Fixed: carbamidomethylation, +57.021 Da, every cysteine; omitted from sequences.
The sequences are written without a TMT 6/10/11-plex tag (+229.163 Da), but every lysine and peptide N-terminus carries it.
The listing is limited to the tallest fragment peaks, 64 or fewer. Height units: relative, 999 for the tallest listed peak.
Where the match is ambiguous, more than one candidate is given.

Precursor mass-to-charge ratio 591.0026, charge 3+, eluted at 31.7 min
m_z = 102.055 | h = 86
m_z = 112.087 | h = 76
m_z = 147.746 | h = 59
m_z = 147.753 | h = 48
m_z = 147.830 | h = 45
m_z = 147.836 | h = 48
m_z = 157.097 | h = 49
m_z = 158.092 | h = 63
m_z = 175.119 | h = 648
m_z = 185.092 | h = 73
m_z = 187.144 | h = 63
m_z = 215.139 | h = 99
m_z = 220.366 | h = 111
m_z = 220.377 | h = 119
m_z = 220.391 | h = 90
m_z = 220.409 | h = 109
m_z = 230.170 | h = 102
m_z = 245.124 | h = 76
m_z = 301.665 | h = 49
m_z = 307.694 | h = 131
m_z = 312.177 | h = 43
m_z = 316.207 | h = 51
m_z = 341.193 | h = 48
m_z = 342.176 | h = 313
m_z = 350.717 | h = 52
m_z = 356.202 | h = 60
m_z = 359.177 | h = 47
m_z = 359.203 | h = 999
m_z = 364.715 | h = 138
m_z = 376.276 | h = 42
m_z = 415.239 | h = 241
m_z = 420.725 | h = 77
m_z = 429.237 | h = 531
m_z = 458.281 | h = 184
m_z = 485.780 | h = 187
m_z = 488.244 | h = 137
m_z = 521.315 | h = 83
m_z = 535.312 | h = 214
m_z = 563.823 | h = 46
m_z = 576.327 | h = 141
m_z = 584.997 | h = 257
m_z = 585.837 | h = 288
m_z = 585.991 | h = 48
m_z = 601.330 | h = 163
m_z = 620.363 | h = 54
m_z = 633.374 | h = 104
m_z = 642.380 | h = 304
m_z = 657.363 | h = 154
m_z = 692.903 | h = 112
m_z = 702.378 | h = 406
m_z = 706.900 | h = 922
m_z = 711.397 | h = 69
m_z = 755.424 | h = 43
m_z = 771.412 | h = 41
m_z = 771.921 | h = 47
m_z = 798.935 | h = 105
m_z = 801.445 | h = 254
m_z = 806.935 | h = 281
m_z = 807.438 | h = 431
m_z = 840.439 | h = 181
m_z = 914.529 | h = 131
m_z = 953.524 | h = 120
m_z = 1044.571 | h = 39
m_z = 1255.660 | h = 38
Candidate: IDRNELVTLEPSR
Confidence: firm
Molecular formula: C73[13C]4H132N21[15N]O25; Theoretical neutral mass: 1769.9839 Da; Precursor mass error: +1.2 ppm; Share of listed intensity explained: 76%; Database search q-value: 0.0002; Precursor neutral mass: 1769.986 Da
Fragment matches:
* 359.20 = y3
* 706.90 = b10++
* 175.12 = y1
* 429.24 = b5++
* 702.38 = y6
* 342.18 = y3-NH3
* 642.38 = b9++
* 585.84 = b8++
* 585.00 = p-H2O+++
* 801.45 = y7
* 535.31 = b7++
* 485.78 = b6++
* 458.28 = b2
* 840.44 = b5-NH3
* 601.33 = y5
* 657.36 = y11++
* 364.72 = b4++
* 488.24 = y4
* 914.53 = y8
* 307.69 = b3++
* 953.52 = b6-NH3
* 798.94 = b12++
* 633.37 = b9-H2O++
* 230.17 = whole tag
* 215.14 = internal-TL
* 102.06 = immonium E
* 420.73 = b5-NH3++
* 245.12 = y2-NH3
* 112.09 = immonium R-NH3
* 185.09 = internal-PS
* 711.40 = b4-NH3
* 158.09 = y1-NH3
* 187.14 = internal-TL-CO
* 356.20 = b4-NH3++
* 157.10 = internal-PS-CO
* 341.19 = y3-H2O
* 755.42 = b11++

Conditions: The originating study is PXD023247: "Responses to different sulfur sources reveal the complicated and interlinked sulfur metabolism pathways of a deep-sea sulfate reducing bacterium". The material is from Oceanidesulfovibrio marinus. Sample details: run type: fraction series; strain: CS1; material: cells. The proteins were cleaved with trypsin. The fragmentation method was HCD, and the measurements were made on Q Exactive Plus.